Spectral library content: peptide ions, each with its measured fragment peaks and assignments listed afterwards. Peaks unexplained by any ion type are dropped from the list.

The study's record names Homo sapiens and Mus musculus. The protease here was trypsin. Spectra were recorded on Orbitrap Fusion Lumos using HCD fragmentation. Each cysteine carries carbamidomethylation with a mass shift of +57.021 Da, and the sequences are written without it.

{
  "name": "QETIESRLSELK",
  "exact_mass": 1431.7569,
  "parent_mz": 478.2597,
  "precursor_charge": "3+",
  "peak_list": [[147.113, 352, "y(1)+"], [187.144, 185, "internal TI-CO"], [197.128, 80, "internal TI-H2O"], [215.139, 58, "internal TI"], [230.113, 61, "a(2)+"], [240.098, 79, "b(2)-H2O+"], [241.082, 103, "b(2)-NH3+"], [260.197, 483, "y(2)+"], [342.130, 72, "b(3)-NH3+"], [416.748, 443, "y(7)++"], [472.257, 999, "precursor-H2O+++"], [481.269, 880, "y(8)++"], [537.811, 400, "y(9)++"], [578.285, 532, "b(10)-H2O++"], [583.271, 60, "b(5)-H2O+"], [588.335, 568, "y(10)++"], [634.828, 157, "b(11)-H2O++"], [643.847, 111, "y(11)-H2O++"], [652.863, 264, "y(11)++"], [961.528, 117, "y(8)+"]]
}
Posterior probability: 99%

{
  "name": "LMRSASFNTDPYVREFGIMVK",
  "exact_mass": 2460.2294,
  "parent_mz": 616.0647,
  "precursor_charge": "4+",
  "peak_list": [[147.113, 80, "y(1)+"], [216.098, 29, "internal NT"], [217.137, 37, "a(2)+"], [246.181, 66, "y(2)+"], [262.119, 31, "internal FN"], [377.222, 45, "y(3)+"], [446.913, 109, "y(11)+++"], [454.227, 39, "b(8)++"], [495.745, 27, "b(9)-H2O++"], [504.750, 23, "b(9)++"], [539.808, 37, "y(9)++"], [553.258, 23, "b(10)-H2O++"], [553.753, 27, "b(10)-NH3++"], [559.302, 84, "b(5)+"], [611.811, 42, "precursor-NH3++++"], [612.061, 47, "precursor-NH3++++ M+1"], [618.339, 31, "a(6)+"], [621.339, 67, "y(10)++"], [628.324, 80, "b(6)-H2O+"], [646.334, 308, "b(6)+"], [669.866, 999, "y(11)++"], [718.861, 27, "y(12)-NH3++"], [727.379, 131, "y(12)++"], [765.407, 68, "a(7)+"], [777.903, 165, "y(13)++"], [793.402, 243, "b(7)+"], [825.918, 43, "y(14)-H2O++"], [826.414, 119, "y(14)-NH3++"], [834.924, 128, "y(14)++"], [907.445, 123, "b(8)+"], [962.508, 80, "y(8)-NH3+"], [1106.495, 28, "b(10)-NH3+"], [1123.518, 42, "b(10)+"]]
}
Posterior probability: 99%